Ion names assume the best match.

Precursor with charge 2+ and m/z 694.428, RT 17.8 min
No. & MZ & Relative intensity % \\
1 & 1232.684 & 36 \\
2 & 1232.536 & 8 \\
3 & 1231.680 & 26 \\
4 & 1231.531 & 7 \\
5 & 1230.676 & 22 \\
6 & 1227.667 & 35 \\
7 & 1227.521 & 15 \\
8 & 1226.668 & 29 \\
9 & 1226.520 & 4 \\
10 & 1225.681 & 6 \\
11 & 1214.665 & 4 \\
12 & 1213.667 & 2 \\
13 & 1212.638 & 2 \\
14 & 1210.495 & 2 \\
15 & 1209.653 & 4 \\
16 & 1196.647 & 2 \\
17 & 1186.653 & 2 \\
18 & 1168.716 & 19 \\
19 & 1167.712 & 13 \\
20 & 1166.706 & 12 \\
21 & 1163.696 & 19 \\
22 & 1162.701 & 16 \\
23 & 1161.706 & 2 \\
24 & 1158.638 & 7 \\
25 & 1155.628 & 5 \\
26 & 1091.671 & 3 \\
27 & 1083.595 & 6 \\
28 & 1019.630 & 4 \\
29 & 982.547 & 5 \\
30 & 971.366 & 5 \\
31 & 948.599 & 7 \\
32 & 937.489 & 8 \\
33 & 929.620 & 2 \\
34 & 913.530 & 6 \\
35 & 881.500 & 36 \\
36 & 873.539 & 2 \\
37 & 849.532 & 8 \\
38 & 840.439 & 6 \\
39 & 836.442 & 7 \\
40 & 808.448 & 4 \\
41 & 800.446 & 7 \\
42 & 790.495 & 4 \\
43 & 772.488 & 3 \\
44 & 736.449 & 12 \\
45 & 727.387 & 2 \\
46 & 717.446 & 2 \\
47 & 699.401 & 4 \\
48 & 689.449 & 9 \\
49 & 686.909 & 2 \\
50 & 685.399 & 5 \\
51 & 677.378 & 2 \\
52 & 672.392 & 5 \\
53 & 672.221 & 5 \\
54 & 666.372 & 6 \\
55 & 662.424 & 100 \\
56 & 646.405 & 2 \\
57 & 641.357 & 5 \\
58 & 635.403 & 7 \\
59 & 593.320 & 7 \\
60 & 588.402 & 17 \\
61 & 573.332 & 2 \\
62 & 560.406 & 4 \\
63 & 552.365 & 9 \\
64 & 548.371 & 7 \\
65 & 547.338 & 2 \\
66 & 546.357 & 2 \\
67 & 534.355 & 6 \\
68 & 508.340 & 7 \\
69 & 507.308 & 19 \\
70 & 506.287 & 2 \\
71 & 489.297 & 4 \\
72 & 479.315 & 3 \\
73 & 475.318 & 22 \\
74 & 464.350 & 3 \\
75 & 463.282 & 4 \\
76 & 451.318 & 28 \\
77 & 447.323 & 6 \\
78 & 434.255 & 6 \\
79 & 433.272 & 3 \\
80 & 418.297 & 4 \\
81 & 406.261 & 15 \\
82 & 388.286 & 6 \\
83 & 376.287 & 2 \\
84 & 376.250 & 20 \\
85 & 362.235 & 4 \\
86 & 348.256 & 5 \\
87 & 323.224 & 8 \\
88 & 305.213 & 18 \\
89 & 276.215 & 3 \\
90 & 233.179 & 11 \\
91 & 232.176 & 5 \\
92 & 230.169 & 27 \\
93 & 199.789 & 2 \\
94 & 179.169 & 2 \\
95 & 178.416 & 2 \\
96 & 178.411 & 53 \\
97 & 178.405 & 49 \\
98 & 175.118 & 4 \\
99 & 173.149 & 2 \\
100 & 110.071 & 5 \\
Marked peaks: {"precursor-CH4SO++": 662.424, "y1": 451.318, "b2": 475.318, "b1": 376.250, "cleaved tag": 305.213, "b3": 588.402, "y4-CH4SO": 736.449, "b4": 689.449, "y5-CH4SO": 849.532, "y3-CH4SO": 635.403, "y6-CH4SO": 948.599, "y4": 800.446, "y5": 913.530, "a2": 447.323, "y2-CH4SO": 534.355, "a1": 348.256, "a3": 560.406, "b5": 790.495, "y3": 699.401, "b5-H2O": 772.488, "b6-CH4SO": 873.539}
Proposed peptide: [TMTpro]-AVITTM[Oxidation]K[TMTpro] (probable, 90%)
Mods: a TMTpro tag on the N-terminus, oxidation on M6 and a TMTpro tag on K7
Calculated mass: 1386.8402 Da
Bonds covered: 6 of 6
Protein match: 3-ketodihydrosphingosine reductase (KDSR, Q06136)
Protein's organism: Homo sapiens
Order not fixed by the main ion series: none

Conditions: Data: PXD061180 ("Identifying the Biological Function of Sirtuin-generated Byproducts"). Taxon: Homo sapiens. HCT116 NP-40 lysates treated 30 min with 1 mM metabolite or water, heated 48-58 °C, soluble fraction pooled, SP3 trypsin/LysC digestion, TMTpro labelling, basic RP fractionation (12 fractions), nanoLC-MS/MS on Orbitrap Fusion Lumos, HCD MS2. The sample: strain: HCT116; material: cell lysate; extract: soluble fraction after 48-58 °C heat gradient; multiplexed treatments: water control, O-acetyl-ADP-ribose, ADP-ribose, nicotinamide, NAD, AMP (1 mM each). The protein sample was treated with trypsin for digestion. Tandem mass spectra were obtained on Orbitrap Fusion Lumos by means of HCD fragmentation.